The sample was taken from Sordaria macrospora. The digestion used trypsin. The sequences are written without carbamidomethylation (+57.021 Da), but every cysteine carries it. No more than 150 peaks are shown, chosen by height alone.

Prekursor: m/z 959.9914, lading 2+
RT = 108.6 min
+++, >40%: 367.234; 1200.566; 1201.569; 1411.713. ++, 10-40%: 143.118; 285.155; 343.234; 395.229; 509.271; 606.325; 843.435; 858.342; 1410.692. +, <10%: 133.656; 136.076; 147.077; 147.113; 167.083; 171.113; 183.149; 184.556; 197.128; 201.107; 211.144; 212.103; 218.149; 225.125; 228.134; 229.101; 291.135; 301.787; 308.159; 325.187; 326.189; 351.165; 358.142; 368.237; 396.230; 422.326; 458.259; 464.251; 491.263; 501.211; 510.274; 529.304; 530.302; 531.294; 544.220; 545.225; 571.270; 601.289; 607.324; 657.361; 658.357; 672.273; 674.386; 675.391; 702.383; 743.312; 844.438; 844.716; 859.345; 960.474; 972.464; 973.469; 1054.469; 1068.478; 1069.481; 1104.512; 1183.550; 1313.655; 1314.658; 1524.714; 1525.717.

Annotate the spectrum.
y1 +K	147.113
y3 +PV	343.234
y4 +D	458.259
y5 +A	529.304
y7 +GA	657.361
y8 +W	843.435
y11 +PME	1200.566
y12 +L	1313.655
b2 +[-17.0265]-QI	225.125
b4 +GI	395.229
b5 +N	509.271
b6 +P	606.325
y11-NH3	1183.550
b5-H2O	491.263
b7-NH3	702.383
a2	197.128
a4	367.234
int IG-CO	143.118
int IG	171.113
int PL-CO	183.149
int PM-CO	201.107
int PL	211.144
int NP	212.103
int IN	228.134
int PM	229.101
int GIN	285.155
int INP	325.187
int PME	358.142
int PMEW	544.220
int INP M+1	326.189
a4 M+1	368.237
b4 M+1	396.230
b5 M+1	510.274
y5 M+1	530.302
int PMEW M+1	545.225
b6 M+1	607.324
y8 M+1	844.438
y11 M+1	1201.569
y12 M+1	1314.658

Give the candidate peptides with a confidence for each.
[-17.0265]-QIGINPLPMEWGAADPVK
Est. probability: 99%

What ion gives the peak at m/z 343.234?
The annotation at m/z 343.234 is y3, which stands for the last 3 residues (PVK), charge 1+.

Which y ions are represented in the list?
y1, y3, y4, y5, y7, y8, y11 and y12.